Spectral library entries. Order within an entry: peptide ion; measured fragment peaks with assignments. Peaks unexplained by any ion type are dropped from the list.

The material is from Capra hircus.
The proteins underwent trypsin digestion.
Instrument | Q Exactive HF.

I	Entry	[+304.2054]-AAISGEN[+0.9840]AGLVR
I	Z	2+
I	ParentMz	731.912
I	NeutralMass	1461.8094
peak_mz,Relative intensity,label
112.087,3,imm(R-NH3)
158.093,5,y1-NH3
171.114,3,GL internal
175.119,25,y1
242.152,4,AGL internal
257.162,7,y2-NH3
274.188,3,y2
348.252,4,a1
376.247,37,b1
419.293,4,a2
447.283,24,b2
498.302,4,y5-NH3
515.330,100,y5
532.370,4,a3
560.364,9,b3
613.330,3,y6-NH3
630.360,13,y6
816.421,4,y8
903.449,12,y9
948.494,4,b7
1016.534,9,y10
1076.561,4,b9
1087.584,12,y11
Assignment confidence: very high, 99%